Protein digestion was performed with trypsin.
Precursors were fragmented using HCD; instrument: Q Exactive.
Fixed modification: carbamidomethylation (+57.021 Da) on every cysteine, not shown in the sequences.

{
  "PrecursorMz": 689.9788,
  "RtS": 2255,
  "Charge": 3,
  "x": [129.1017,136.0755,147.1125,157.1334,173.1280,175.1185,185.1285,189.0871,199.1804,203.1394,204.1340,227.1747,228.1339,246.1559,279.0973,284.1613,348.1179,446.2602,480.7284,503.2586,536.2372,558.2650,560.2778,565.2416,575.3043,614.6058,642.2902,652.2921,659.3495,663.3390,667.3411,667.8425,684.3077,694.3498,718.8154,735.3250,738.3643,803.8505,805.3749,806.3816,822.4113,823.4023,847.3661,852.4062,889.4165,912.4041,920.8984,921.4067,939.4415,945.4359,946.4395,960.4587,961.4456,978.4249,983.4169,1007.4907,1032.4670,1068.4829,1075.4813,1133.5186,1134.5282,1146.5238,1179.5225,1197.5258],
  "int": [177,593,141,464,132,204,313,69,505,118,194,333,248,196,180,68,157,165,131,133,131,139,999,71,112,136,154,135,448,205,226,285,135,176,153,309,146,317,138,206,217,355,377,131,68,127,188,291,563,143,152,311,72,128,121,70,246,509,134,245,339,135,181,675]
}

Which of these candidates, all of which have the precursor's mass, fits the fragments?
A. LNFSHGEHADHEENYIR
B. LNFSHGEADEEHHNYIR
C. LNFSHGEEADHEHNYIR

LNFSHGEHADHEENYIR, option A. Match counts for b and y ions: 12 for A, 7 for B and 7 for C.

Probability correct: 99%
Annotated peaks:
mz,ion
175.12,y1
694.35,y5
960.46,y7
480.73,y7^2
1075.48,y8
1146.52,y9
642.29,y10^2
735.33,y12^2
803.85,y13^2
847.37,y14^2
920.90,y15^2
228.13,b2
805.37,y6-18
565.24,y9-17^2
684.31,precursor-17^3
136.08,immonium Y
921.41,y15^2 M+1